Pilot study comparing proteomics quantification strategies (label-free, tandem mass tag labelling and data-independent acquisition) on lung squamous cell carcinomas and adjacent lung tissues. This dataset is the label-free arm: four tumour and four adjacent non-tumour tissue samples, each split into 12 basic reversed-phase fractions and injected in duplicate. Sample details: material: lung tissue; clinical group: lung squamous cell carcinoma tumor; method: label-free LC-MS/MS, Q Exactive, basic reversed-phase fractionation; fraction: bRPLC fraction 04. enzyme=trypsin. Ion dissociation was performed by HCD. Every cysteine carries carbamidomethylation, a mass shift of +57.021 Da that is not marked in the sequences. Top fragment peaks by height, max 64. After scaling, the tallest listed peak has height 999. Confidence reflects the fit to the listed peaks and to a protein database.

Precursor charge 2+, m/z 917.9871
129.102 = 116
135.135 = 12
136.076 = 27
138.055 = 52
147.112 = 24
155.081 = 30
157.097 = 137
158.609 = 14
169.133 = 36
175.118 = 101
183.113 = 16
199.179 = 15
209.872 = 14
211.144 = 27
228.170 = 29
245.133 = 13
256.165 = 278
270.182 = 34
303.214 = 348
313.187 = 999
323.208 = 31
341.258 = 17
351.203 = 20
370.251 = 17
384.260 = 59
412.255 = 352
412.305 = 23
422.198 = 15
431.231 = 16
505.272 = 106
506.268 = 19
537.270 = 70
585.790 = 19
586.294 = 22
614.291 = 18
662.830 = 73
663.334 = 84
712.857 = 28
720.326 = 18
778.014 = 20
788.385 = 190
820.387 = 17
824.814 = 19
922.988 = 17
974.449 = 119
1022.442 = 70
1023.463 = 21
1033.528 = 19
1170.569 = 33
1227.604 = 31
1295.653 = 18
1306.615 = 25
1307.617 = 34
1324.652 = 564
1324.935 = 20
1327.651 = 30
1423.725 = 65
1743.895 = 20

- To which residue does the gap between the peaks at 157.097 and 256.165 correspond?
  The separation is 99.068, consistent with valine (V) at residue mass 99.068.

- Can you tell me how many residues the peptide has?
  It has 18 residues.

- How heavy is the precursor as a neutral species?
  From (m/z − 1.00728) × 2 we get 1833.960 Da.

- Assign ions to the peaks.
  175.12 (y1 +R), 303.21 (y2 +K), 505.27 (y4 +SD), 788.39 (y7 +PAD), 974.45 (y9 +GE), 537.27 (y10++ +V), 1170.57 (y11 +P), 585.79 (y11++), 1227.60 (y12 +G), 614.29 (y12++), 1324.65 (y13 +P), 662.83 (y13++), 1423.73 (y14 +V), 157.10 (b1 +[Carbamyl]-L), 256.17 (b2 +V), 313.19 (b3 +G), 412.26 (b4 +V), 1306.62 (y13-H2O), 1307.62 (y13-NH3), 129.10 (a1), 228.17 (a2), 384.26 (a4), 155.08 (internal PG), 351.20 (internal VPGP), 586.29 (y11++ isotope), 663.33 (y13++ isotope)

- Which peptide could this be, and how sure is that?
  [Carbamyl]-LVGVVPGPVGEPADSDKR [confident, 99%]

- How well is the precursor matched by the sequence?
  The m/z calculates to 917.9865, so the error is +0.6 ppm.